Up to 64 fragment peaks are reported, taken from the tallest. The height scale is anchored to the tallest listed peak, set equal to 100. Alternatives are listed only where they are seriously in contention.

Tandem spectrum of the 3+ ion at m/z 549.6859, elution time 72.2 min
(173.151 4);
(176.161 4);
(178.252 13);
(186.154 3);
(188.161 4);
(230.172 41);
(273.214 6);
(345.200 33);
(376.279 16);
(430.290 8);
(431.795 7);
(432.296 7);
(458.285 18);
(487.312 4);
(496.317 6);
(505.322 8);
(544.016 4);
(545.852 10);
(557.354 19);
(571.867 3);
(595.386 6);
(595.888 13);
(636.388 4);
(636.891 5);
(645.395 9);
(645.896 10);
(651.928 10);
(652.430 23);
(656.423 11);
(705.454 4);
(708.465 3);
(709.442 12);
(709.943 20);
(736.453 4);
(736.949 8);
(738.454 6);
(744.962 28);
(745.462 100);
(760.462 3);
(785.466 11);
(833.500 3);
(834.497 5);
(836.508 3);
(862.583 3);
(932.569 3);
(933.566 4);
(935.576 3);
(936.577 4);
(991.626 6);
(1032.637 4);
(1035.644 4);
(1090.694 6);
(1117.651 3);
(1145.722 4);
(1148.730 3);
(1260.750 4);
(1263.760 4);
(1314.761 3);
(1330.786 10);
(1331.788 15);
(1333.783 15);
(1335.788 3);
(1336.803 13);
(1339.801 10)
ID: (+229.16)-DIVVEK(+229.16)EK(+229.16)
Assignment confidence: 99%
Lower-ranked matches: -
Mods: a TMT 6/10/11-plex tag on the N-terminus, a TMT 6/10/11-plex tag on K6 and a TMT 6/10/11-plex tag on K8; Bonds covered: 7 of 7; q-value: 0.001; Protein match: Preprotein translocase, YajC subunit (Dhaf_3621, B8FQV1); Observed mass: 1646.036 Da
Ion assignments:
y(1) 376.279
y(2) 505.322
y(3) 862.583
y(3)^2 431.795
y(4) 991.626
y(4)^2 496.317
y(5) 1090.694
y(5)^2 545.852
y(6)^2 595.386
y(7)^2 651.928
b(1) 345.200
b(2) 458.285
b(3) 557.354
b(4) 656.423
b(5) 785.466
b(6)^2 571.867
b(7)^2 636.388
y(2)-H2O 487.312
a(2) 430.290
intact tag 230.172
y(3)^2 13C 432.296
b(7)^2 13C 636.891

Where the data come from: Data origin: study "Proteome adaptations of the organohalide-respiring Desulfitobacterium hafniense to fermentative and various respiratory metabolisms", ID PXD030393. Taxonomy: Desulfitobacterium hafniense DCB-2. Conditions of this sample: strain: DCB-2; material: cells; extract: OFF-Gel peptide fraction; fraction: 03. The protein sample was treated with trypsin for digestion. The instrument was Orbitrap Fusion Lumos, and the fragmentation method was HCD.